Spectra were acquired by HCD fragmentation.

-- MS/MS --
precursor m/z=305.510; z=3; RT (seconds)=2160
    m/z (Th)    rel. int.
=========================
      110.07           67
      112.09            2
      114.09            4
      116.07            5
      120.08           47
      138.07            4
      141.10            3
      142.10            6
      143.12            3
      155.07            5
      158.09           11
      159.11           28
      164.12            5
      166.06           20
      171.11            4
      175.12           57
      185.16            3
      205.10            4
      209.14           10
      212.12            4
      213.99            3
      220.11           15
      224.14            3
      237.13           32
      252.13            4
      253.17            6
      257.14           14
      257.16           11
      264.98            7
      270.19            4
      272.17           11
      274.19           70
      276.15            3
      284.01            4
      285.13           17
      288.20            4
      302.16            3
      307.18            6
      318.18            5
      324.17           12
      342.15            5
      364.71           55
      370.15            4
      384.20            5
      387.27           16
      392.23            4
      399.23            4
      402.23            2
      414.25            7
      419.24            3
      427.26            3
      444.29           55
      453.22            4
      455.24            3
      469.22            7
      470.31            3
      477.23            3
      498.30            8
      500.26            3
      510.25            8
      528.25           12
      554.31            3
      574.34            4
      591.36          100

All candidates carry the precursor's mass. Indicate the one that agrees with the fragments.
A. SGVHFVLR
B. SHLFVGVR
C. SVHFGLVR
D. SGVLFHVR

Final answer: C, SVHFGLVR. Matched fragment ions of the b and y series: 5 for A, 3 for B, 9 for C and 3 for D.

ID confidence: fairly high
Fragment annotation: y1 at 175.12 | y2 at 274.19 | y3 at 387.27 | y4 at 444.29 | y5 at 591.36 | y6(2+) at 364.71 | y7(2+) at 414.25 | b3 at 324.17 | b5 at 528.25 | y1-17 at 158.09 | y2-17 at 257.16 | y4-17 at 427.26 | y5-17 at 574.34 | b4-18 at 453.22 | b5-18 at 510.25 | a2 at 159.11 | a5 at 500.26 | GL-28 internal at 143.12 | GL internal at 171.11 | FG internal at 205.10 | VH-28 internal at 209.14 | VH internal at 237.13 | HF-28 internal at 257.14 | HF internal at 285.13 | FGL internal at 318.18 | HFG internal at 342.15 | VHF internal at 384.20 | HFGL internal at 455.24 | imm H at 110.07 | imm R-17 at 112.09 | imm F at 120.08